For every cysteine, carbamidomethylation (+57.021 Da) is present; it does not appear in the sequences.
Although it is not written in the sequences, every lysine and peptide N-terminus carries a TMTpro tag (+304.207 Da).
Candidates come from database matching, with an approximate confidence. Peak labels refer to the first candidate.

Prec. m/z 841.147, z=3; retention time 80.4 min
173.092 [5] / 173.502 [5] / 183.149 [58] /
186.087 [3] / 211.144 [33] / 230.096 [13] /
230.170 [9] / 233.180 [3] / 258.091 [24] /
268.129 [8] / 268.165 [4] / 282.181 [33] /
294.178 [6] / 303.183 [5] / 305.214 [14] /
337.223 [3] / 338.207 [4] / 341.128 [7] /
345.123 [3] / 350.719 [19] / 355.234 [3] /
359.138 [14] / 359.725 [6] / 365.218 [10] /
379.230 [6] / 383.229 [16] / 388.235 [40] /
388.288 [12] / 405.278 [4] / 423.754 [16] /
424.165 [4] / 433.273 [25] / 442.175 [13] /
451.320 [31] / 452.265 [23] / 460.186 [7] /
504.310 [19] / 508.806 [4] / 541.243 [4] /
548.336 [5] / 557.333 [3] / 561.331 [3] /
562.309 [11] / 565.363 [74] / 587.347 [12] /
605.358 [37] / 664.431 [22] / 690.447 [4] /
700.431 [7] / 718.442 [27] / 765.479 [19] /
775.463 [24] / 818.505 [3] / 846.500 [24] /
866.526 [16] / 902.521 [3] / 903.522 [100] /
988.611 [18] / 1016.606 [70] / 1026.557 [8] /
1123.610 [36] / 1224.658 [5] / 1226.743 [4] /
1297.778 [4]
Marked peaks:
y1: 451.320
y2: 565.363
y3: 664.431
y4: 765.479
y5: 866.526
y6: 1026.557
y7: 1123.610
y7^2+: 562.309
y8: 1224.658
b1: 433.273
b2: 504.310
b3: 605.358
b4: 718.442
b5: 775.463
b6: 846.500
b7: 903.522
b8: 1016.606
b10: 1226.743
b11: 1297.778
y2-17: 548.336
b3-18: 587.347
b4-18: 700.431
a1: 405.278
a4: 690.447
a6: 818.505
a8: 988.611
int AT: 173.092
int LP-28: 183.149
int GAG: 186.087
int LP: 211.144
int PC-28: 230.096
int PC: 258.091
int GLP: 268.165
int PIA: 282.181
int TPC-18: 341.128
int TPC: 359.138
int PIAT: 383.229
int TPCT: 460.186
whole tag: 305.214
What it could be:
  QATLGAGLPIATPCTTVNK	firm, 99%
Modified residues: only the fixed ones; Molecular formula: C98[13C]14H191N25[15N]4O33S; Cleavages seen: 17 of 18; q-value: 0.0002; Protein match: Acetyl-CoA acetyltransferase, mitochondrial (Acat1, P17764); Protein positions: 103-121; Observed mass: 2520.419 Da; Residues whose order the peaks leave open: P9-I10

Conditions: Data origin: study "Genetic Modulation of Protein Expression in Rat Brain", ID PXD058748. Sampled organism(s): Rattus norvegicus. Experimental condition: material: whole brain. Digest: trypsin. Instrument: Orbitrap Fusion, HCD.